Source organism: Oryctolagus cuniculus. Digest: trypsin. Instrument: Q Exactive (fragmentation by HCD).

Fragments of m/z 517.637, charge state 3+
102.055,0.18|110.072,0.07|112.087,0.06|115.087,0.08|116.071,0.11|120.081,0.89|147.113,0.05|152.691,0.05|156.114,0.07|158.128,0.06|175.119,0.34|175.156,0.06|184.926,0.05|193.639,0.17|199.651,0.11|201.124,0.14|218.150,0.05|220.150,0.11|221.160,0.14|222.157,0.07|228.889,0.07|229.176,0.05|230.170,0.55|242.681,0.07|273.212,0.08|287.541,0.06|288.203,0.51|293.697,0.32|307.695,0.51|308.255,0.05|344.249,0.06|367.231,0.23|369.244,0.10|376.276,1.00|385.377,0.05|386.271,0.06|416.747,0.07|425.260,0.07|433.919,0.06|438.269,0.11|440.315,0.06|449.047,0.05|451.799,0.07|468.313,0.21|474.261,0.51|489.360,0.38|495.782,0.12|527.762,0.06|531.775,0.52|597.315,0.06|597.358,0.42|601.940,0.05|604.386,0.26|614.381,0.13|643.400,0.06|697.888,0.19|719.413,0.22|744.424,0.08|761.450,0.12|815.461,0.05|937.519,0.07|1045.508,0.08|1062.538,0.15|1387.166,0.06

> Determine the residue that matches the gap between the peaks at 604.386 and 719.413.
The observed gap, 115.027, agrees with the residue mass of aspartate (D), 115.027.

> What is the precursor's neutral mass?
Applying (m/z − 1.00728) × 3 yields 1549.889 Da.

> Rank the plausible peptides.
1) [TMT6plex]-RVEFADDIK[TMT6plex] (confidence 99%)

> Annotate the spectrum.
376.28 y1
120.08 immonium F
230.17 cleaved tag
531.78 b7^2+
474.26 b6^2+
307.70 b3^2+
597.36 b3-NH3
489.36 y2
604.39 y3
719.41 y4
468.31 b2-NH3
102.06 immonium E
193.64 b1^2+
1062.54 b7
614.38 b3
761.45 b4
744.42 b4-NH3
1045.51 b7-NH3
416.75 b5^2+
937.52 y6
112.09 immonium R-NH3
386.27 b1
815.46 b5-NH3

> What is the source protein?
Cathepsin B (CTSB, A0A5F9CEP9), residues 134 to 142; it is shared, with other genes numbering 1.

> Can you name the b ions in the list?
b1, b3, b4, b5, b6 and b7.